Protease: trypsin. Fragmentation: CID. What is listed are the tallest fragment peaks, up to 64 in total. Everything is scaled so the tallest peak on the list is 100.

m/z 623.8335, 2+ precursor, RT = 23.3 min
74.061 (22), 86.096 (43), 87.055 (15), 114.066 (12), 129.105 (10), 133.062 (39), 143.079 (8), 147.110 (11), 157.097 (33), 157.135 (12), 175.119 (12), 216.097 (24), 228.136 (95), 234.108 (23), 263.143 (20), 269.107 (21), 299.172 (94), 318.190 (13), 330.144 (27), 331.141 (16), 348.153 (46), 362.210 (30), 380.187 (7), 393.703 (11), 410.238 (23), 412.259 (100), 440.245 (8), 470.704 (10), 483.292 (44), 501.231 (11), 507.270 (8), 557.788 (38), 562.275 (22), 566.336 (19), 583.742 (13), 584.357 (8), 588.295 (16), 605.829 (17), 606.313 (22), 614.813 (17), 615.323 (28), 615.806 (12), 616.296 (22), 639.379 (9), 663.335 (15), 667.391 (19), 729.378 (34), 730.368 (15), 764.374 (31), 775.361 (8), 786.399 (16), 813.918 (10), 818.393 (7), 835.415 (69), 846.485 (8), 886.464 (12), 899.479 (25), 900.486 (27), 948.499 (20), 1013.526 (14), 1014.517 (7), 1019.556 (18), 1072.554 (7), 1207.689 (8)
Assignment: [+43.0058]-IAALATTGQMAR - 90%
Modified residues: carbamylation on the N-terminus | Elemental formula: C51H91N17O17S | Calculated mass: 1245.6500 Da | Mass error: +2.0 ppm | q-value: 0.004
Fragment matches: 74.061 [Imm-T], 86.096 [Imm-L/I], 129.105 [a1+], 157.097 [b1+], 175.119 [y1+], 228.136 [b2+], 299.172 [b3+], 412.259 [b4+], 483.292 [b5+], 562.275 [y5+], 566.336 [b6-H2O+], 615.323 [prec-NH3++], 663.335 [y6+], 764.374 [y7+], 818.393 [y8-NH3+], 835.415 [y8+], 948.499 [y9+], 1072.554 [b11+]